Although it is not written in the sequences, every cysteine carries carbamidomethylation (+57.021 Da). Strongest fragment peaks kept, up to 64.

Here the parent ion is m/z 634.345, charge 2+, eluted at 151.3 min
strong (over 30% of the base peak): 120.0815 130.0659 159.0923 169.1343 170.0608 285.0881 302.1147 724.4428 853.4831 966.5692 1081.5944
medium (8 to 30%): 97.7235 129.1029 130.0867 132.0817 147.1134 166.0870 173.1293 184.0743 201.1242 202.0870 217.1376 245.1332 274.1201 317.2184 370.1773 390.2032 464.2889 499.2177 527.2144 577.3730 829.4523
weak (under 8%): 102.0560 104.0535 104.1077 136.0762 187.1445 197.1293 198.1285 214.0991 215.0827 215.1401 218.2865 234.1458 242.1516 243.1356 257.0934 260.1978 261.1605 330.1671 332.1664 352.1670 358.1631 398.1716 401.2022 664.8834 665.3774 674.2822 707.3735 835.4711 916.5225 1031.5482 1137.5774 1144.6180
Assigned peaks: 159.0923: Imm-W; 302.1147: b2; 966.5692: y8; 724.4428: y6; 853.4831: y7; 1081.5944: y9; 120.0815: Imm-F; 464.2889: y4; 317.2184: y3; 147.1134: y1; 577.3730: y5; 130.0867: y1-NH3; 129.1029: y1-H2O; 390.2032: internal-LEF; 274.1201: a2; 243.1356: internal-LE; 835.4711: y7-H2O; 260.1978: y2; 215.1401: internal-LE-CO; 261.1605: internal-FL; 358.1631: internal-DLE; 102.0560: Imm-E
Likeliest peptide: WDLEFLFGIK
Confidence: 99%
Modified residues: none | Intensity explained: 50% | Bond coverage: 9 of 9 | Source protein: Vitellogenin (NEMVEDRAFT_v1g205229, A7S177) | Residues: 1194-1203 | Cleavage: one end was not made by the enzyme

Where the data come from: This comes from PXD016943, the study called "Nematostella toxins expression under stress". Sample from Nematostella vectensis. Proteins were digested with trypsin. MS instrument: Q Exactive | fragmentation: HCD.